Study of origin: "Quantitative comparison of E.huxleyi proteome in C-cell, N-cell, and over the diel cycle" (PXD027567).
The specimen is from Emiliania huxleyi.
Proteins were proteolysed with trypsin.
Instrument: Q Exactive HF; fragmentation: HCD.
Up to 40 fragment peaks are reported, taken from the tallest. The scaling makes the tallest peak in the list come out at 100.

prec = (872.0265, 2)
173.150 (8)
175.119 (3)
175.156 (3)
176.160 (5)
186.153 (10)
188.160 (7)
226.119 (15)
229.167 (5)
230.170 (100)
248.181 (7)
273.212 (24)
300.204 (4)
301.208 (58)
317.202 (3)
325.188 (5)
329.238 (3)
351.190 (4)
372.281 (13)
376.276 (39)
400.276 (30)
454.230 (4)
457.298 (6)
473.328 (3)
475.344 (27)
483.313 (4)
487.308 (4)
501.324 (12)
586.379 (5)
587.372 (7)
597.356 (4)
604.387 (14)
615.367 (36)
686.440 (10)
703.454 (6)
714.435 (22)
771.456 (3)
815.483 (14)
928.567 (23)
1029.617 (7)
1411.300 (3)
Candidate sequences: {"(+229.16)-AVTNVTPQVEVK(+229.16)": "99%"}
Precursor mass error: +2.3 ppm
Share of listed intensity explained: 86%
Cleavages seen: 10 of 11
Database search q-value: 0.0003
Taxon: Emiliania huxleyi
Measured neutral mass: 1742.038 Da
Order not fixed by the main ion series: P7-Q8
Fragment annotation:
230.17,cleaved tag
301.21,b(1)
376.28,y(1)
615.37,b(4)
400.28,b(2)
475.34,y(2)
273.21,a(1)
928.57,y(6)
714.44,b(5)
226.12,internal PQ
604.39,y(3)
815.48,b(6)
372.28,a(2)
501.32,b(3)
686.44,a(5)
587.37,a(4)
1029.62,y(7)
703.45,y(4)
325.19,internal PQV
586.38,y(3)-H2O
597.36,b(4)-H2O
483.31,b(3)-H2O
454.23,internal PQVE
473.33,a(3)